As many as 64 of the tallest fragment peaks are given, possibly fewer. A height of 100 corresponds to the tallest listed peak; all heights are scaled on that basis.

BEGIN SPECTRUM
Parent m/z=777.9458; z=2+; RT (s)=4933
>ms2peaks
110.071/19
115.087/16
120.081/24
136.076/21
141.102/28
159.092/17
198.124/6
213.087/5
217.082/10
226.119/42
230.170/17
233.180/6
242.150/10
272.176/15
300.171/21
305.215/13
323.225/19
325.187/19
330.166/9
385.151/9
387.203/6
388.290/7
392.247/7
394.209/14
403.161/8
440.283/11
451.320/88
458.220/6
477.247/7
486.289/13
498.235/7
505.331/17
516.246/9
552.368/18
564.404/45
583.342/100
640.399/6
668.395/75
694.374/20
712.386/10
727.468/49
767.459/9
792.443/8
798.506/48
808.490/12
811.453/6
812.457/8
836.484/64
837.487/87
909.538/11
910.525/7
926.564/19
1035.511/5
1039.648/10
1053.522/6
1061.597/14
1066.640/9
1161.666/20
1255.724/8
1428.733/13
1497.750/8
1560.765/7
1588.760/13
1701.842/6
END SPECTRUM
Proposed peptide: IWSELQAYIK[TMTpro], probability 99%
PTMs: a TMTpro tag on K10
Calculated monoisotopic mass: 1553.8778 Da
Mass error: -0.5 ppm
Matched intensity: 33%
Bond coverage: 8 of 9
From protein: Adenylyl cyclase-associated protein 2 (Cap2, P52481)
Precursor neutral mass: 1553.877 Da
Order taken from the database: I1-W2
Interpreted peaks: immonium Y = 136.076, immonium W = 159.092, a2 = 272.176, b2 = 300.171, cleaved tag = 305.215, internal SEL = 330.166, internal WSE-H2O = 385.151, b3 = 387.203, internal WSE = 403.161, y1 = 451.320, b4-H2O = 498.235, b4 = 516.246, y2 = 564.404, y3 = 727.468, y4 = 798.506, y5-NH3 = 909.538, y5 = 926.564, y6 = 1039.648, y8 = 1255.724

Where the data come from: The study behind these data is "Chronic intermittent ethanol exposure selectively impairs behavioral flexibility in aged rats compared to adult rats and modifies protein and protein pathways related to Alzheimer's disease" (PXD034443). The sample was obtained from Rattus norvegicus. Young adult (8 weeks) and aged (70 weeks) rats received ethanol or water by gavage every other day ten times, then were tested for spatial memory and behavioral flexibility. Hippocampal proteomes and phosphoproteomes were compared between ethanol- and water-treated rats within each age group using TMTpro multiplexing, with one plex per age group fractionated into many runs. Conditions of this sample: material: hippocampus; time: young adult (8 weeks old at start); tmt mix: ethanol gavage and water gavage rats; fraction: 10. Digestion of the proteins employed trypsin. Instrument = Q Exactive HF.